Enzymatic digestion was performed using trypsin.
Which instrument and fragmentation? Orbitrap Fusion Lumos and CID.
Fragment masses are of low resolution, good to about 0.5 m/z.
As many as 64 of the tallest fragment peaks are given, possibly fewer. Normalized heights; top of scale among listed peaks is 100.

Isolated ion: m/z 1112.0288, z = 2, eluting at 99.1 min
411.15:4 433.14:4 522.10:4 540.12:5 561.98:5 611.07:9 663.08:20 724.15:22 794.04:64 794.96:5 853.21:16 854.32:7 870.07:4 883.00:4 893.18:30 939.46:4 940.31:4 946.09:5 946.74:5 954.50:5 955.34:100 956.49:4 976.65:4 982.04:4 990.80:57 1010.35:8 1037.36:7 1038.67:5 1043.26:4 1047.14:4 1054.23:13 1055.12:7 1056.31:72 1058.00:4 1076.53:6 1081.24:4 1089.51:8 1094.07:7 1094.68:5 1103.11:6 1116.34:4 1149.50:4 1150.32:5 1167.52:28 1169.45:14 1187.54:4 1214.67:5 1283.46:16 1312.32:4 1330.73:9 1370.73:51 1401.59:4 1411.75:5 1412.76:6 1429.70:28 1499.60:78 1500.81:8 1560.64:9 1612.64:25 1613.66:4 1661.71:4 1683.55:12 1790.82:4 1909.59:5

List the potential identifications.
LEAPEAIESNIYVMTEEER
Confidence: 0.99

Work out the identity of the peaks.
mz,ion
433.14,y3
561.98,y4
663.08,y5
794.04,y6
893.18,y7
1056.31,y8
1169.45,y9
1283.46,y10
1370.73,y11
1499.60,y12
1612.64,y13
1683.55,y14
1909.59,y16
955.34,y16++
990.80,y17++
411.15,b4
540.12,b5
611.07,b6
724.15,b7
853.21,b8
940.31,b9
1054.23,b10
1167.52,b11
1330.73,b12
1429.70,b13
1560.64,b14
1661.71,b15
1790.82,b16
522.10,b5-H2O
1037.36,b10-NH3
1149.50,b11-H2O
1150.32,b11-NH3
1411.75,b13-H2O
1401.59,a13
1103.11,p-H2O++
794.96,y6 M+1
854.32,b8 M+1
1055.12,b10 M+1
1613.66,y13 M+1

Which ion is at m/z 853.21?
For m/z 853.21, the assignment is b8: the first 8 residues (LEAPEAIE), charge 1+.